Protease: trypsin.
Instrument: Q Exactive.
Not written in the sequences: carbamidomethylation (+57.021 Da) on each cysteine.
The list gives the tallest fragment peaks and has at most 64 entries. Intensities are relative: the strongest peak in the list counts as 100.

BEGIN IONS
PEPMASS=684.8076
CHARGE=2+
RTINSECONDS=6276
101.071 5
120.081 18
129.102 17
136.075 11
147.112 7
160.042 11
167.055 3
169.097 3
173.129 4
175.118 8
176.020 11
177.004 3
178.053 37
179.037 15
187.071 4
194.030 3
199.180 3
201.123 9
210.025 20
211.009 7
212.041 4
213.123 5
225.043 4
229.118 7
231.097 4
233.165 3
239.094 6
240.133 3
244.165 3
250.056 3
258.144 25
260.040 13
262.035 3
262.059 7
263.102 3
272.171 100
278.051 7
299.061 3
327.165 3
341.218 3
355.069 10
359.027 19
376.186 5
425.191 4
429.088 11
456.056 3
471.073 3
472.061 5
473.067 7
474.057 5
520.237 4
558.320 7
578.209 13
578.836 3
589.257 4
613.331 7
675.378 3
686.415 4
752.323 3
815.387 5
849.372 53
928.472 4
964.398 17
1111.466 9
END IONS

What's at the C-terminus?
Residue: arginine (R).

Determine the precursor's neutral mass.
Take the m/z, subtract 1.00728, multiply what remains by 2, and you get 1367.601 Da.

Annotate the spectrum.
Imm-F: 120.08
Imm-Y: 136.08
y1: 175.12
b3-H2O: 240.13
b3: 258.14
int FD: 263.10
y2: 272.17
int LFD: 376.19
y7++: 425.19
b5: 520.24
int PYSDD: 578.21
y5: 589.26
y6: 752.32
y7: 849.37
y8: 964.40
y9: 1111.47

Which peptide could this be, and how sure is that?
SGLFDPYSDDPR
Match confidence: secure

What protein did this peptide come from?
Lethal(2) giant larvae protein (l(2)gl, P08111), residues 498 to 509.

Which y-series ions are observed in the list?
y1, y2, y5, y6, y7, y8 and y9.

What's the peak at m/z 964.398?
The signal at m/z 964.398 is annotated y8: the last 8 residues (DPYSDDPR), charge 1+.